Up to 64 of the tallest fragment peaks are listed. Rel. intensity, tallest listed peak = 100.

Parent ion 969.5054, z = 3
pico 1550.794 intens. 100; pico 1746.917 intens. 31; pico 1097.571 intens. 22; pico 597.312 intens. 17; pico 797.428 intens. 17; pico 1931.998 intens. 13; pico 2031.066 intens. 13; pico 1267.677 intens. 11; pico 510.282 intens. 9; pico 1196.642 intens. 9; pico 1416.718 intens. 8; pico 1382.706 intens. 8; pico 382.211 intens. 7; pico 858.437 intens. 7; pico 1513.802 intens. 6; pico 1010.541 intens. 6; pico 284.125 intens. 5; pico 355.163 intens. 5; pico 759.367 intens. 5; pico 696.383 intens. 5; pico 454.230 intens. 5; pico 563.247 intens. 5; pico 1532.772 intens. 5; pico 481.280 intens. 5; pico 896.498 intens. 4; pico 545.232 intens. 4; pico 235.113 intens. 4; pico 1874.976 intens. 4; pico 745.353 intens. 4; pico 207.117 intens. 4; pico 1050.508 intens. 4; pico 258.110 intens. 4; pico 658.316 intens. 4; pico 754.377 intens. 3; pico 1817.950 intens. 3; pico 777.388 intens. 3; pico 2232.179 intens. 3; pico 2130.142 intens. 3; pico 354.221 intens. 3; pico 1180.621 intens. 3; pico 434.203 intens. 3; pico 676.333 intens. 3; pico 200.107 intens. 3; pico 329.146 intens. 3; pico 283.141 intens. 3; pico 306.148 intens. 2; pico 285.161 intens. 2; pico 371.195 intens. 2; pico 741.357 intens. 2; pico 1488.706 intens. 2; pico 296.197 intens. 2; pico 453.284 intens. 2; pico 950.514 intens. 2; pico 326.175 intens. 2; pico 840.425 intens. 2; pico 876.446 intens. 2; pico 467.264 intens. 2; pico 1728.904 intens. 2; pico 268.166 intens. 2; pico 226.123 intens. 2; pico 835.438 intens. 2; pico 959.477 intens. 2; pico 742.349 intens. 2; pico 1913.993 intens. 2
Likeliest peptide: SFAQELTVVGGAPVPADAVSNVTVSPTHR, probability 99%
Modified residues: none
Chemical formula: C127H204N36O42
Error: +0.3 ppm
Explained intensity: 81%
Residues the ladder does not order: S1-A3, P13-V14, P15-A16, T27-R29
Fragment matches:
pico 1550.794 intens. 100 y15; pico 1746.917 intens. 31 y17; pico 1097.571 intens. 22 y10; pico 597.312 intens. 17 y5; pico 797.428 intens. 17 y7; pico 1931.998 intens. 13 y20; pico 2031.066 intens. 13 y21; pico 1267.677 intens. 11 y12; pico 510.282 intens. 9 y4; pico 1196.642 intens. 9 y11; pico 1416.718 intens. 8 none; pico 1382.706 intens. 8 y13; pico 382.211 intens. 7 none; pico 858.437 intens. 7 b8-H2O; pico 1513.802 intens. 6 none; pico 1010.541 intens. 6 y9; pico 284.125 intens. 5 int. PAD; pico 355.163 intens. 5 int. PADA; pico 759.367 intens. 5 b7-H2O; pico 696.383 intens. 5 y6; pico 454.230 intens. 5 int. PADAV; pico 563.247 intens. 5 b5; pico 1532.772 intens. 5 y15-H2O; pico 481.280 intens. 5 none; pico 896.498 intens. 4 y8; pico 545.232 intens. 4 b5-H2O; pico 235.113 intens. 4 none; pico 1874.976 intens. 4 y19; pico 745.353 intens. 4 none; pico 207.117 intens. 4 y3++; pico 1050.508 intens. 4 none; pico 258.110 intens. 4 int. QE; pico 658.316 intens. 4 b6-H2O; pico 754.377 intens. 3 none; pico 1817.950 intens. 3 y18; pico 777.388 intens. 3 none; pico 2232.179 intens. 3 none; pico 2130.142 intens. 3 y22; pico 354.221 intens. 3 none; pico 1180.621 intens. 3 none; pico 434.203 intens. 3 b4; pico 676.333 intens. 3 b6; pico 200.107 intens. 3 none; pico 329.146 intens. 3 int. AQE; pico 283.141 intens. 3 int. GGAP; pico 306.148 intens. 2 b3; pico 285.161 intens. 2 none; pico 371.195 intens. 2 int. QEL; pico 741.357 intens. 2 none; pico 1488.706 intens. 2 none; pico 296.197 intens. 2 none; pico 453.284 intens. 2 none; pico 950.514 intens. 2 none; pico 326.175 intens. 2 none; pico 840.425 intens. 2 none; pico 876.446 intens. 2 b8; pico 467.264 intens. 2 none; pico 1728.904 intens. 2 y17-H2O; pico 268.166 intens. 2 int. APV; pico 226.123 intens. 2 none; pico 835.438 intens. 2 none; pico 959.477 intens. 2 none; pico 742.349 intens. 2 none; pico 1913.993 intens. 2 y20-H2O

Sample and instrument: Sample species: Streptomyces rimosus subsp. rimosus. Sample conditions: material: cells. Protein cleavage by trypsin. Mass spectrometer used: Q Exactive HF. Fragments with a clear isotope pattern were recalculated as singly charged ions.